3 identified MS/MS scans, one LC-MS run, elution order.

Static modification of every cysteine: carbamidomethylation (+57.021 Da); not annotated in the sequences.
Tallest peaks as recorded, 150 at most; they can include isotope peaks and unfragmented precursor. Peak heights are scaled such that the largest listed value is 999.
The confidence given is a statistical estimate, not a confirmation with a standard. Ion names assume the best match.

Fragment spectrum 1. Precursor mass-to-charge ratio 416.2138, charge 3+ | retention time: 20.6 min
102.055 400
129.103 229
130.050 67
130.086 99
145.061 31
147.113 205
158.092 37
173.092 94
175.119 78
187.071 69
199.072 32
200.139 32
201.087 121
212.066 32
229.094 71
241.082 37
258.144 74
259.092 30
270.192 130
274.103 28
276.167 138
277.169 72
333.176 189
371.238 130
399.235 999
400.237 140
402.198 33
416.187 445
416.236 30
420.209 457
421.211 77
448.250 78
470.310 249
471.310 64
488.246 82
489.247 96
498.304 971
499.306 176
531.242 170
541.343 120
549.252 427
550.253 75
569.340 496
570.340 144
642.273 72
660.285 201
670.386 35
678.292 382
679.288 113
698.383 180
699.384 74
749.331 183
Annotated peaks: {"147.113": "y1", "333.176": "y3", "420.209": "y4", "549.252": "y5", "678.292": "y6", "749.331": "y7", "270.192": "b2", "399.235": "b3", "498.304": "b4", "569.340": "b5", "698.383": "b6", "129.103": "y1-H2O", "130.086": "y1-NH3", "258.144": "y2-H2O", "402.198": "y4-H2O", "531.242": "y5-H2O", "660.285": "y6-H2O", "276.167": "b5-H2O^2+", "371.238": "a3", "470.310": "a4", "541.343": "a5", "670.386": "a6", "145.061": "internal-SG", "173.092": "internal-AE-CO", "187.071": "internal-GE", "201.087": "internal-AE", "241.082": "internal-EE-H2O", "259.092": "internal-EE", "274.103": "internal-ESG", "102.055": "Imm-E", "400.237": "b3 13C", "421.211": "y4 13C", "471.310": "a4 13C", "499.306": "b4 13C", "550.253": "y5 13C", "570.340": "b5 13C", "699.384": "b6 13C"}
ID: RLEVAEESGEK (confidence 99%)
Mods: none | Formula: C51H87N15O21 | Theoretical neutral mass: 1245.6201 Da | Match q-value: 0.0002 | Protein: rRNA 2'-O-methyltransferase fibrillarin (BN1205_095540, B6K8L1) | Protein positions: 105-115 | Neutral mass: 1245.620 Da

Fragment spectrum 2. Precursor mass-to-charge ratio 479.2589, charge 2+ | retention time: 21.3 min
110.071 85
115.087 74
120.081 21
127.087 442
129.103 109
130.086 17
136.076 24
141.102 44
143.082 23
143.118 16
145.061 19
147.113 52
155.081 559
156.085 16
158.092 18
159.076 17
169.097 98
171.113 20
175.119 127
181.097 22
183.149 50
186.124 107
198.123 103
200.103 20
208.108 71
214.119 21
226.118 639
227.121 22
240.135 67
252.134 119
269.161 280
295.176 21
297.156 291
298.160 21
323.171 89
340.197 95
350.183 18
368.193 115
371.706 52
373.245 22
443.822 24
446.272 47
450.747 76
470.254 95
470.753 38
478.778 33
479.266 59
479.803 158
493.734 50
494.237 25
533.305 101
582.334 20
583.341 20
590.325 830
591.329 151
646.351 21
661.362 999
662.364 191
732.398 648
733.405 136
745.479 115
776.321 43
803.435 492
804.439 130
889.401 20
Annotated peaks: {"175.119": "y1", "446.272": "y4", "533.305": "y5", "590.325": "y6", "661.362": "y7", "732.398": "y8", "803.435": "y9", "450.747": "y10^2+", "155.081": "b2", "226.118": "b3", "297.156": "b4", "368.193": "b5", "158.092": "y1-NH3", "208.108": "b3-H2O", "350.183": "b5-H2O", "127.087": "a2", "198.123": "a3", "269.161": "a4", "340.197": "a5", "470.254": "p-H2O^2+", "115.087": "internal-AA-CO", "141.102": "internal-PA-CO", "143.082": "internal-AA", "145.061": "internal-GS", "159.076": "internal-SA", "169.097": "internal-PA", "200.103": "internal-AAG", "214.119": "internal-AAA", "240.135": "internal-PAA", "156.085": "b2 13C", "227.121": "b3 13C", "298.160": "b4 13C", "470.753": "p-H2O^2+ 13C", "591.329": "y6 13C", "662.364": "y7 13C", "733.405": "y8 13C", "804.439": "y9 13C"}
ID: GPAAAGSSALR (confidence 99%)
Mods: none | Formula: C39H68N14O14 | Theoretical neutral mass: 956.5039 Da | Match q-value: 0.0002 | Protein: Proteophosphoglycan PPG1 (BN1205_054455, V4YNX0) | Protein positions: 38-48 | Neutral mass: 956.503 Da

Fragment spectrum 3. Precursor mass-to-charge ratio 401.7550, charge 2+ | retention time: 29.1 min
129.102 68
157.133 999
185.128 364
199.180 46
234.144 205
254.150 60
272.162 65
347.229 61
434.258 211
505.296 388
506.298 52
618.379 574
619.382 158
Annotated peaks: {"234.144": "y2", "347.229": "y3", "434.258": "y4", "505.296": "y5", "618.379": "y6", "185.128": "b2", "129.102": "y1-H2O", "157.133": "a2", "254.150": "internal-LAS-H2O", "272.162": "internal-LAS", "506.298": "y5 13C", "619.382": "y6 13C"}
ID: ALLASLSK (confidence 99%)
Mods: none | Formula: C36H67N9O11 | Theoretical neutral mass: 801.4960 Da | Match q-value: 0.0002 | Neutral mass: 801.495 Da

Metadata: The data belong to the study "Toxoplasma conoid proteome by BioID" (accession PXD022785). This sample is of Toxoplasma gondii RH origin. The study sought to identify conoid-associated proteins in Toxoplasma gondii tachyzoites by proximity biotinylation (BioID). Three apical bait proteins (SAS6L, RNG2, MORN3) were fused to the biotin ligase BirA*, and streptavidin-enriched proteins were compared with those from the untagged parental line by label-free spectral counting. Recorded for this sample: strain: RH Δku80 TATi; material: tachyzoites; treatment: biotin; dose: 150 µM; time: 24 h; medium: ED1 medium in human foreskin fibroblasts; extract: streptavidin pulldown. Proteolysis: trypsin. Spectra from Q Exactive.